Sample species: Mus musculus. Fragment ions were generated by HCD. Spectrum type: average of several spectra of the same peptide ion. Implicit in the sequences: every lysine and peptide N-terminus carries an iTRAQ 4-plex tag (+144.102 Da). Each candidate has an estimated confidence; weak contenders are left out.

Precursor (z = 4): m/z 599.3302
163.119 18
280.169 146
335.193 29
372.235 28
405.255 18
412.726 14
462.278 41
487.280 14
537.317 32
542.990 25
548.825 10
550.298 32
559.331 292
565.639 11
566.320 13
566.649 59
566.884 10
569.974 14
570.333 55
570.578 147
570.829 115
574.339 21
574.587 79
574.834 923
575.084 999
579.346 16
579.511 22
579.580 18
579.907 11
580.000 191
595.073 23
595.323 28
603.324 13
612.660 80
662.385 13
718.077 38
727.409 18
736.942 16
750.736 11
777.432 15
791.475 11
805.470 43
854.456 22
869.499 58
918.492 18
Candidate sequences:
1) SKIGS[Phospho]TENLKHQPGGGK (prob. 0.80)
2) S[Phospho]KIGSTENLKHQPGGGK (prob. 0.15)
Organism: Mus musculus
Assignments (top candidate): {"y3": 405.26, "y4": 462.28, "y5": 559.33, "y5^2": 280.17, "y7^2": 412.73, "y8^2": 548.83, "y10^2": 662.39, "y12^2": 777.43, "b11^2": 854.46, "b11^3": 569.97, "b12^2": 918.49, "b12^3": 612.66, "b5-98^2": 372.24, "b7-98^2": 487.28, "b10-98^2": 736.94, "b11-98^2": 805.47, "b12-98^2": 869.50, "precursor-98^4": 574.83, "precursor-17^4": 595.07, "precursor-98^4 iso1": 575.08, "precursor-17^4 iso1": 595.32}